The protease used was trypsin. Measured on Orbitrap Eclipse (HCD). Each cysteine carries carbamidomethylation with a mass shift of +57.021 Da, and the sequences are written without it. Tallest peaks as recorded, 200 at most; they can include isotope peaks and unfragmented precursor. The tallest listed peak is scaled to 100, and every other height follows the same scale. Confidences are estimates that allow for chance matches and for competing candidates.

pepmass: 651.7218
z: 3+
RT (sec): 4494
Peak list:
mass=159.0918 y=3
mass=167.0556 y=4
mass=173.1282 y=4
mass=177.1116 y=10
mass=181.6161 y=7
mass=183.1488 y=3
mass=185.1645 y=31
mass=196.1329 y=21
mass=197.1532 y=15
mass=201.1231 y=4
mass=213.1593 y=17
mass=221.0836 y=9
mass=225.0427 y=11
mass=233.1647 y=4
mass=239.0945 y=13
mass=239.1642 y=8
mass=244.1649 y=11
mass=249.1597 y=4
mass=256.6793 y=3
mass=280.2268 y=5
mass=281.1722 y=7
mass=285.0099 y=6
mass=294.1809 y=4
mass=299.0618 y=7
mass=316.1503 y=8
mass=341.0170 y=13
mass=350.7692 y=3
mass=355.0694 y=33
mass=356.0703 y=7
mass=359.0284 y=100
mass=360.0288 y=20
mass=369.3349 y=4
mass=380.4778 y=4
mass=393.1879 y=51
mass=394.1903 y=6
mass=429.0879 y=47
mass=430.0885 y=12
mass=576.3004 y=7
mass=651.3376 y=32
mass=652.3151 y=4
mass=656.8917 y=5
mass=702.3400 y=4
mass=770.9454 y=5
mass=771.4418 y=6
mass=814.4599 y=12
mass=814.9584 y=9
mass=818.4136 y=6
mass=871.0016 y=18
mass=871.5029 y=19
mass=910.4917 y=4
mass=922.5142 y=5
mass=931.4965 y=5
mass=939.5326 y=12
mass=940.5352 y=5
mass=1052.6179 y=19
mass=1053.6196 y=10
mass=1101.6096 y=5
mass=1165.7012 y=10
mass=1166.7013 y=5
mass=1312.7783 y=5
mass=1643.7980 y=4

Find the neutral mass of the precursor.
Neutral mass = 3 × (m/z − 1.00728) = 1952.144 Da.

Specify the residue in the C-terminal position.
Lysine, symbol K.

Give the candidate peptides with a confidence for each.
LVLSDLFIIINRPNTPK - very high

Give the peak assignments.
244.16: y2
939.53: y8
1052.62: y9
1165.70: y10
1312.78: y11
656.89: y11^2+
770.95: y13^2+
814.46: y14^2+
871.00: y15^2+
213.16: b2
922.51: y8-NH3
185.16: a2
316.15: internal-LSD
771.44: y13^2+ 13C
814.96: y14^2+ 13C
871.50: y15^2+ 13C
940.54: y8 13C
1053.62: y9 13C
1166.70: y10 13C

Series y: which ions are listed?
y2, y8, y9, y10, y11, y13, y14 and y15.

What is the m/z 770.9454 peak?
You are looking at y13^2+ at m/z 770.9454, which corresponds to the last 13 residues (DLFIIINRPNTPK), charge 2+.

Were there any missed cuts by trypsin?
It has none.